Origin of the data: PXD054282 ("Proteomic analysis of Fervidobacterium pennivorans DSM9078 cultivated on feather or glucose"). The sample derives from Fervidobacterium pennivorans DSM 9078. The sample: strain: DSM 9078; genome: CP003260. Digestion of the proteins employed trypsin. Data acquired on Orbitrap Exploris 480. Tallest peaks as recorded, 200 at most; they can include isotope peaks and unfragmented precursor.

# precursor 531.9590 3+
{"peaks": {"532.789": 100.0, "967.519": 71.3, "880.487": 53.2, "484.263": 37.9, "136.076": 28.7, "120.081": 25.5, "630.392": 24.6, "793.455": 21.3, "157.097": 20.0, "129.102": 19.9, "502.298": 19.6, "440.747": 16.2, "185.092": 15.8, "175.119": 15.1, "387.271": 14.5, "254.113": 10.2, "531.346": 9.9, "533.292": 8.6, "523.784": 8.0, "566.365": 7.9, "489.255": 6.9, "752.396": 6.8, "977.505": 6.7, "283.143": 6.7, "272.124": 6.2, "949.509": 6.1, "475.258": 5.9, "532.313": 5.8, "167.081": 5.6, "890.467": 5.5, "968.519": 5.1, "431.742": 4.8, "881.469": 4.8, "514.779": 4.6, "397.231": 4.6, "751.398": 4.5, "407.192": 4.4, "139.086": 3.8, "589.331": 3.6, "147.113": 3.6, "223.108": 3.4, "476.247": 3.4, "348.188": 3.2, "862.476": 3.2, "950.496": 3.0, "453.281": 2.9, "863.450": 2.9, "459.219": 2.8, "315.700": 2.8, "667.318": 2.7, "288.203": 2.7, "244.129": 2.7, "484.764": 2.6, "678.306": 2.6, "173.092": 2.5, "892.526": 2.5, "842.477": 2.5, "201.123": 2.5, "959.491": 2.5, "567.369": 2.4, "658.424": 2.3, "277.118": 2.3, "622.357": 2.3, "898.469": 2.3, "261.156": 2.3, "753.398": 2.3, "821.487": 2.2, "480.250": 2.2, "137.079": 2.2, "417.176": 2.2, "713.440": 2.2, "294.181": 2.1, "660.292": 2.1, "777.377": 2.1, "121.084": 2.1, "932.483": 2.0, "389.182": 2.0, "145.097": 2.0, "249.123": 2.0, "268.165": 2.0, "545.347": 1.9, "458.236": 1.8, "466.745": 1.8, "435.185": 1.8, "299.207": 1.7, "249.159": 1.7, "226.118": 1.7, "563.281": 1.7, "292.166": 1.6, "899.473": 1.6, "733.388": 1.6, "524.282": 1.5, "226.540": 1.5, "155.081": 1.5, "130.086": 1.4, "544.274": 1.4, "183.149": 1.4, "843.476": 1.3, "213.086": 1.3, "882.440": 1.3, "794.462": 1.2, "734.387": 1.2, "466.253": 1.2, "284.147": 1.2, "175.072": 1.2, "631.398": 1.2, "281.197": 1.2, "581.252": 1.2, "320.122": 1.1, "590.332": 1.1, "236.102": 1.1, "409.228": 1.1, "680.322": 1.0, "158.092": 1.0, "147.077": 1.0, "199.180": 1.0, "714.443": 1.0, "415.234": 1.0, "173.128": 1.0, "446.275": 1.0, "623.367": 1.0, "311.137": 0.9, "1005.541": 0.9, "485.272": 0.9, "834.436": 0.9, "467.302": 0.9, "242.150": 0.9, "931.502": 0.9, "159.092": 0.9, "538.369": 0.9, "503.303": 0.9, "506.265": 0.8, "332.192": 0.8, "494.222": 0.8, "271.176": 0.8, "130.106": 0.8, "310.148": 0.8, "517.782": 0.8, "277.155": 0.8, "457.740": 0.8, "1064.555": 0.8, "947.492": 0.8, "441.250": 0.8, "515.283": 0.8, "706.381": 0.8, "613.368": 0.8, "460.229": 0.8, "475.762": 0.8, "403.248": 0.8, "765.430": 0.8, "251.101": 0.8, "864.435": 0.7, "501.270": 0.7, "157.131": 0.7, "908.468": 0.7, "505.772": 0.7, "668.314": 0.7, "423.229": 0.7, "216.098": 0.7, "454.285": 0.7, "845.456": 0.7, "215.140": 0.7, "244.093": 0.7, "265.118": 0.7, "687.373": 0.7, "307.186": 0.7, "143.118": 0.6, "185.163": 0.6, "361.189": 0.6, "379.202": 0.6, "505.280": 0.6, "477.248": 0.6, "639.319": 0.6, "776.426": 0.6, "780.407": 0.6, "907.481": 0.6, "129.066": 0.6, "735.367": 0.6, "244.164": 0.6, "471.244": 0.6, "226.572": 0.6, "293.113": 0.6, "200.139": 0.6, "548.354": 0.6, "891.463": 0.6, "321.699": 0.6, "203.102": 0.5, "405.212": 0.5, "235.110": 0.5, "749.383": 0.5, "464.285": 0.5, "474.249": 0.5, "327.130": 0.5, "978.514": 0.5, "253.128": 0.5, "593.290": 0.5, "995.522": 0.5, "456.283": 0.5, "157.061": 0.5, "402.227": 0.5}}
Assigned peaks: no assignments
Top hit: no peptide assigned
Precursor neutral mass: 1592.855 Da